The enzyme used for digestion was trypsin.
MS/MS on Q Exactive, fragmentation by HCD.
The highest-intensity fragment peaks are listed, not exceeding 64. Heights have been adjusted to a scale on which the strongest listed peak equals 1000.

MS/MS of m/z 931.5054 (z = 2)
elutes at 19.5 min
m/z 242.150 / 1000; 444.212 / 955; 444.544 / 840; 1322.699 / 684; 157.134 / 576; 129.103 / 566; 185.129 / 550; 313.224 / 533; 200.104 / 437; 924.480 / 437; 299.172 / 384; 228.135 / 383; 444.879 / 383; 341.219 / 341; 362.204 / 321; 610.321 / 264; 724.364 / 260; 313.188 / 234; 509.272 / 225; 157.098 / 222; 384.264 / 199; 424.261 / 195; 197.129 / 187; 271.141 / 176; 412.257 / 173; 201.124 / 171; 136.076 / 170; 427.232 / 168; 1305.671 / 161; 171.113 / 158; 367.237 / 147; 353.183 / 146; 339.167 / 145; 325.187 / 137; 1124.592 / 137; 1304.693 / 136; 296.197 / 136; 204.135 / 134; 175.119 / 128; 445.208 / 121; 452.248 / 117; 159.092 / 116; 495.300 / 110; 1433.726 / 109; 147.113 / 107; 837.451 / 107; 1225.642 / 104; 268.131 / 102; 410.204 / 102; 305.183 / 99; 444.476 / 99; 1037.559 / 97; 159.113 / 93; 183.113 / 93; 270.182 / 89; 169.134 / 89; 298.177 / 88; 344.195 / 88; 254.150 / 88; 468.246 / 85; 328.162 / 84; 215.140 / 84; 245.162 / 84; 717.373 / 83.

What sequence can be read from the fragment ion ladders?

The neutral mass is 1860.996 Da for the 2+ precursor at m/z 931.5054.

y ions in order from the C-terminus, measured from water plus a proton (19.018):
y1 147.113: +128.095 = K
y2 204.135: +57.022 = G
y3 305.183: +101.048 = T
y4 362.204: +57.021 = G
y5 509.272: +147.068 = F
y6 610.321: +101.049 = T
y7 724.364: +114.043 = N
y8 837.451: +113.087 = L/I
y9 924.480: +87.029 = S
y10 1037.559: +113.079 = L/I
y11 1124.592: +87.033 = S
y12 1225.642: +101.050 = T
y13 1322.699: +97.057 = P
From the final y ion to the whole peptide (MH+): 539.30 = a stretch that the mass alone does not identify

b ladder, read from the N-terminal end, beginning with a proton (1.007):
b2 185.129: +184.122 = a gap that fits A + L/I (order open)
b3 242.150: +57.021 = G
b4 341.219: +99.069 = V
b5 412.257: +71.038 = A

Between the cleavages of b 412.257 and y 1322.699, by the precursor mass: 128.05 = Q

Putting the steps together: (184.122 Da)GVAQPTSLSLNTFGTGK. This is not a full sequence. Read L as L or I.

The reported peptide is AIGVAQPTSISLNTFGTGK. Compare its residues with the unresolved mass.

184.122: AI, 184.121 by calculation
Total: 1860.995 Da calculated, 1860.996 Da from the precursor.

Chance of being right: 0.99
Annotated peaks: y(1)-H2O = 129.103, y(1) = 147.113, int GV = 157.098, a(2) = 157.134, int IG = 171.113, int SI-H2O = 183.113, b(2) = 185.129, int AQ = 200.104, int SI = 201.124, y(2) = 204.135, int LN = 228.135, b(3) = 242.150, int IGV = 270.182, int VAQ = 299.172, y(3) = 305.183, a(4) = 313.224, b(4) = 341.219, y(4)-H2O = 344.195, y(4) = 362.204, a(5) = 384.264, b(5) = 412.257, y(5) = 509.272, y(6) = 610.321, y(14)-NH3 2+ = 717.373, y(7) = 724.364, y(8) = 837.451, y(9) = 924.480, y(10) = 1037.559, y(11) = 1124.592, y(12) = 1225.642, y(13)-H2O = 1304.693, y(13)-NH3 = 1305.671, y(13) = 1322.699, y(14)-NH3 = 1433.726